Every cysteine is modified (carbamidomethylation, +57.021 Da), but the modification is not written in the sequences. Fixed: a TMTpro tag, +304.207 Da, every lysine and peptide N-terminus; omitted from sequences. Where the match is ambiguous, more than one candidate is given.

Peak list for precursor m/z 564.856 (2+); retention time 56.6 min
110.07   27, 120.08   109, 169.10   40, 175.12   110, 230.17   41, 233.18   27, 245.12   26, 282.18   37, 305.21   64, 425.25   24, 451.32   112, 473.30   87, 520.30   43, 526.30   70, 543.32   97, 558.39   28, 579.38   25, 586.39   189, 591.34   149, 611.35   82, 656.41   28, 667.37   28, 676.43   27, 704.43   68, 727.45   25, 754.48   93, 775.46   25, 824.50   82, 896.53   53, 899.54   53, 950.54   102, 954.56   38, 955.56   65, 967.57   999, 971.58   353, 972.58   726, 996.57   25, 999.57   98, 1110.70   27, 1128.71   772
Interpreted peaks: 175.12 (y1 +R) | 543.32 (y5) | 656.41 (y6 +L) | 727.45 (y7 +A) | 473.30 (b2 +PA) | 586.39 (b3 +L) | 754.48 (b5 +PA) | 245.12 (y2-NH3) | 526.30 (y5-NH3) | 558.39 (a3) | 1128.71 (prec) | 305.21 (intact tag)
Top hit: PALPALSR
Estimated probability: 0.90
Next best: -
Monoisotopic mass: 1127.6987 Da
Bond coverage: 5 of 7
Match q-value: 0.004
Order taken from the database: P4-A5, L6-S7

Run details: Derived from Rattus norvegicus. Conditions of this sample: material: hippocampus; time: aged (70 weeks old at start); tmt mix: ethanol gavage and water gavage rats; fraction: 13. Digested with trypsin. The measurements were made on Q Exactive HF.